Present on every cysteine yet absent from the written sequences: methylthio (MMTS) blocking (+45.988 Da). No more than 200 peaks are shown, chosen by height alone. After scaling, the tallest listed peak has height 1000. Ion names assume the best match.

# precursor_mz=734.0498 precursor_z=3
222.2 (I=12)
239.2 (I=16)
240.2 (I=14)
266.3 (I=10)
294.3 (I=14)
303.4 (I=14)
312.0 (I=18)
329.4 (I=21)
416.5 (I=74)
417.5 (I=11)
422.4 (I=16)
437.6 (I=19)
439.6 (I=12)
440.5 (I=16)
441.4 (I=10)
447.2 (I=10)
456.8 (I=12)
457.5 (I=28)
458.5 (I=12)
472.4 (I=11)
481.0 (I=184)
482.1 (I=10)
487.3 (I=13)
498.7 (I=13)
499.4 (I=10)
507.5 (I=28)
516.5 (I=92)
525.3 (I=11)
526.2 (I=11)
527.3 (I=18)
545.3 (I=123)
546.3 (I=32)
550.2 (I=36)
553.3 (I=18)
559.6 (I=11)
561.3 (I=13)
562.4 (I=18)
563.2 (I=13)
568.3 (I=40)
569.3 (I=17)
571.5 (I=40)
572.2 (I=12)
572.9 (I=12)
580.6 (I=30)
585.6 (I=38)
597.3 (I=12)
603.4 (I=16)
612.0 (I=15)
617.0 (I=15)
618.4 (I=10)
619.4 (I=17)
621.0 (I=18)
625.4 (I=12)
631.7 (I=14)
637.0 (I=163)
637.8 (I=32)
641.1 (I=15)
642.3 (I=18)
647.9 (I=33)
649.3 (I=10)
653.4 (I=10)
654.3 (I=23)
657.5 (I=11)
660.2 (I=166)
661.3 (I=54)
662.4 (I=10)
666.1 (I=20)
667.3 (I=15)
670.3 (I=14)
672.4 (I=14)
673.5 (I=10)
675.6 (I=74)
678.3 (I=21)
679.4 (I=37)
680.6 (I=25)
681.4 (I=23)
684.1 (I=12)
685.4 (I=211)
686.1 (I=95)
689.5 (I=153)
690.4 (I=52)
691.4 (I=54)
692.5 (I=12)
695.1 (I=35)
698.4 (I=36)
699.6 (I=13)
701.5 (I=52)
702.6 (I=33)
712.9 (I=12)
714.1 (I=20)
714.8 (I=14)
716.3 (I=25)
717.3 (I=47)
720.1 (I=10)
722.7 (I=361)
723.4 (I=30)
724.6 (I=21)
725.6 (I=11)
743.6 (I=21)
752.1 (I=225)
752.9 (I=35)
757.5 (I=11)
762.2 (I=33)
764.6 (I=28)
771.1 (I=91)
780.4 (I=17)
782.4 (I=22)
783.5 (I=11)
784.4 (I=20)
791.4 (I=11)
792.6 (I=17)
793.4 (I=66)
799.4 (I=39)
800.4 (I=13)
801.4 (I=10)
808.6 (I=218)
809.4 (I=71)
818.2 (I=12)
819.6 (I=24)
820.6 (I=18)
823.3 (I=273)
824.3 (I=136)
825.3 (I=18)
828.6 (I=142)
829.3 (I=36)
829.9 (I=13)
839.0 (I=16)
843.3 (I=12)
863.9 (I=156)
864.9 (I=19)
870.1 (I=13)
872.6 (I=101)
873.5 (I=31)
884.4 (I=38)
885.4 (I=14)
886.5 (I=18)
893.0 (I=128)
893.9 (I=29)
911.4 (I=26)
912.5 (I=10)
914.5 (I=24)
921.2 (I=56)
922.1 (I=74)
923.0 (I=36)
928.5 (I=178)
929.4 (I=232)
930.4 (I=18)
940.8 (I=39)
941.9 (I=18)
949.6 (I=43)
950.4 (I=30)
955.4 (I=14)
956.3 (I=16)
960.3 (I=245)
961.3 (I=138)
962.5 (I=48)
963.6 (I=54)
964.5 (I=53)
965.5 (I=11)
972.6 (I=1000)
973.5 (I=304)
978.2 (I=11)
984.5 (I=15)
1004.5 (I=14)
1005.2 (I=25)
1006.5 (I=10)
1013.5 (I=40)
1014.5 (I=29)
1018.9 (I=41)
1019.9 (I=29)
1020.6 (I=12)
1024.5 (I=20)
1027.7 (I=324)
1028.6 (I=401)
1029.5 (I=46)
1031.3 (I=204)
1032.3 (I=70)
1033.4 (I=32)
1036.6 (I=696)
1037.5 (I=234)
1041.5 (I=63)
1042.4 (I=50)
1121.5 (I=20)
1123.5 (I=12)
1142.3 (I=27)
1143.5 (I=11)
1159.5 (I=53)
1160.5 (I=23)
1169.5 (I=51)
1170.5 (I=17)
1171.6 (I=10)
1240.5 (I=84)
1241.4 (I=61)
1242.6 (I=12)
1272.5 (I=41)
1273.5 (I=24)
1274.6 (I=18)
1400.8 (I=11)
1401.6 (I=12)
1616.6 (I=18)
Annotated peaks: 545.3 (y4+), 660.2 (y5+), 823.3 (y6+), 960.3 (y7+), 1031.3 (y8+), 1159.5 (y9+), 1272.5 (y10+), 637.0 (y10++), 701.5 (y11++), 752.1 (y12++), 808.6 (y13++), 872.6 (y14++), 929.4 (y15++), 972.6 (y16++), 1036.6 (y17++), 698.4 (b6+), 799.4 (b7+), 928.5 (b8+), 1041.5 (b9+), 1169.5 (b10+), 689.5 (b12++), 771.1 (b13++), 828.6 (b14++), 893.0 (b15++), 949.6 (b16++), 1027.7 (y17-H2O++), 782.4 (b7-NH3+), 911.4 (b8-NH3+), 546.3 (y4+ isotope), 661.3 (y5+ isotope), 699.6 (b6+ isotope), 783.5 (b7-NH3+ isotope), 800.4 (b7+ isotope), 824.3 (y6+ isotope), 912.5 (b8-NH3+ isotope), 961.3 (y7+ isotope), 1032.3 (y8+ isotope), 1042.4 (b9+ isotope), 1160.5 (y9+ isotope), 1170.5 (b10+ isotope), 1273.5 (y10+ isotope)
Match: KQSLQLTELQAHYDEIQR - 0.99
Elemental formula: C95H154N28O32
Calculated mass: 2199.1284 Da
Explained intensity: 51%
Source protein: Myosin tail domain-containing protein (BEMITA_LOCUS10627, A0A9P0ADE7)
Residues the ladder does not order: Q17-R18

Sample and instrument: The sample material stems from Bemisia tabaci. Adults ground in liquid nitrogen, TCA-acetone precipitation, urea solubilisation, DTT reduction, MMTS blocking, trypsin digestion, SPE desalting; nanoLC C18 on LTQ Orbitrap Velos, top-10 DDA, triplicate injections with blanks. Sample conditions: material: whole adult insects; medium: cotton seedlings. Digest: trypsin. Instrument = LTQ Orbitrap Velos. Fragments were measured at unit resolution, so match them within 0.5 m/z.